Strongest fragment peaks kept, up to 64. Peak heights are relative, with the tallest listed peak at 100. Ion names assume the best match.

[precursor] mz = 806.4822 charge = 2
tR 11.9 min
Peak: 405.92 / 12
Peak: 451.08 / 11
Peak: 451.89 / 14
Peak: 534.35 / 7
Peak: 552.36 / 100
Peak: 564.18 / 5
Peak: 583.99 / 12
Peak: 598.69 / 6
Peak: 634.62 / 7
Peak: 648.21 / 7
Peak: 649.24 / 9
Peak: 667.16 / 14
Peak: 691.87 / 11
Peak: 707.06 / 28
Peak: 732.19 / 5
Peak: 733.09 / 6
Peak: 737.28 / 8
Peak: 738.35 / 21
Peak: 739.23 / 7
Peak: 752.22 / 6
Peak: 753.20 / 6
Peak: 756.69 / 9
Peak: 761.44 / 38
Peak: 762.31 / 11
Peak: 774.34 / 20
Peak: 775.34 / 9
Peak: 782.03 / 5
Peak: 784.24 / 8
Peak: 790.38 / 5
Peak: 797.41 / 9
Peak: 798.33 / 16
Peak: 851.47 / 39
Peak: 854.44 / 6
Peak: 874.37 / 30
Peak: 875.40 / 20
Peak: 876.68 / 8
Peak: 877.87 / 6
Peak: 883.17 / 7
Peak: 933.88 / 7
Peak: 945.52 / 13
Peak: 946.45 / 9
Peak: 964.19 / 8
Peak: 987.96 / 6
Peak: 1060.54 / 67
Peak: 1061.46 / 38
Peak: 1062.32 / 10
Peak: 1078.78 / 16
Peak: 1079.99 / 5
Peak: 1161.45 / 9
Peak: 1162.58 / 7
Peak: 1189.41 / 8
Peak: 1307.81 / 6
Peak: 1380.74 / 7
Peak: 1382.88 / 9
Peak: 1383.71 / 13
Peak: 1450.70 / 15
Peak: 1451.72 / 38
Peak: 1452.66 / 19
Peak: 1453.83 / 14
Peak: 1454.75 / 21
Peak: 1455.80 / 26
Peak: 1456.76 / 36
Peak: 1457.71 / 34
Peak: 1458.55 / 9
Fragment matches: 552.36 is y2, 738.35 is y4, 851.47 is y5, 648.21 is b3, 761.44 is b4, 874.37 is b5, 945.52 is b6, 1060.54 is b7, 1161.45 is b8, 649.24 is y3-H2O, 797.41 is precursor-H2O++, 739.23 is y4 iso1, 762.31 is b4 iso1, 875.40 is b5 iso1, 946.45 is b6 iso1, 1061.46 is b7 iso1, 1162.58 is b8 iso1
Putative peptide: (+304.21)-TQNIIADTK(+304.21)
Est. probability: 0.99
PTMs: an iTRAQ 8-plex tag on the N-terminus and an iTRAQ 8-plex tag on K9; Formula: C56[13C]14H122N18[15N]2O22; Calculated monoisotopic mass: 1610.9453 Da; Explained intensity: 44%; Protein match: Aminopeptidase Y (APE3, P37302); Position in protein: 293-301; Measured neutral mass: 1610.950 Da

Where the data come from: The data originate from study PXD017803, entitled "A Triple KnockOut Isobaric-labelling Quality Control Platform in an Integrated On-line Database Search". Source organism: Saccharomyces cerevisiae. The peptides result from digestion with trypsin. How were the ions fragmented? By CID. Fragment masses are of low resolution, good to about 0.5 m/z.